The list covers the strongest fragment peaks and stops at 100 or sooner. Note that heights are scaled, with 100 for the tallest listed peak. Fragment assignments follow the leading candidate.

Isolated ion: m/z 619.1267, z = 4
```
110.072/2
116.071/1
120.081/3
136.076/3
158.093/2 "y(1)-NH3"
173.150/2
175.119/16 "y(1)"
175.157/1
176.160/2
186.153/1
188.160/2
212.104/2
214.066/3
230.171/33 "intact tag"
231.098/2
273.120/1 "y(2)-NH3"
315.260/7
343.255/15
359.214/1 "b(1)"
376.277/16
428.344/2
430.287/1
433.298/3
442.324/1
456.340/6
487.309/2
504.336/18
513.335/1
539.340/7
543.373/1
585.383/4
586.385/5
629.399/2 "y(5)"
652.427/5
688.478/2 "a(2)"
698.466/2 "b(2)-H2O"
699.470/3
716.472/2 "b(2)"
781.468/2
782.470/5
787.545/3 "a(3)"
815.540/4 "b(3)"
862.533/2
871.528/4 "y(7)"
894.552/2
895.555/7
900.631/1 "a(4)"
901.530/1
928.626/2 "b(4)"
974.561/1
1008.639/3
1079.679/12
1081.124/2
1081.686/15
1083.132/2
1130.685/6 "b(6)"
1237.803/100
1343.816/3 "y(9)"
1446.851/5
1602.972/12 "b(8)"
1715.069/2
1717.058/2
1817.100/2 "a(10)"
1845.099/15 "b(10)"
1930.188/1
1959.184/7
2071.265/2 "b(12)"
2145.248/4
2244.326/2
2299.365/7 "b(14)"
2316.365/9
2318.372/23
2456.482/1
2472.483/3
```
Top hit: (+229.16)-EK(+229.16)VISDK(+229.16)DLELLLDR, very high, 99%
Modified residues: a TMT 6/10/11-plex tag on the N-terminus, a TMT 6/10/11-plex tag on K2 and a TMT 6/10/11-plex tag on K7 | Calculated mass: 2472.4772 Da | Error: +0.2 ppm | Cleavages seen: 9 of 14 | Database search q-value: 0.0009 | Protein match: Lymphoid-specific helicase (HELLS, Q9NRZ9) | Protein positions: 789-803 | Order not shown by the fragments: S5-D6, K7-D8, L9-E10, L13-D14

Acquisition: The biological material was derived from Homo sapiens. Recorded for this sample: strain: iPSC line with NKX2-1 GFP and SFTPC tdTomato reporters; material: iPSC-derived alveolar epithelial type 2 cells; genotype: doxycycline-inducible KRAS G12D in AAVS1; extract: whole proteome; tmt mix: doxycycline vs vehicle. Protein cleavage by trypsin. For these measurements the instrument was Q Exactive HF-X. Peaks come from MaxQuant's processed lists, in which most multiply charged fragments are given as 1+.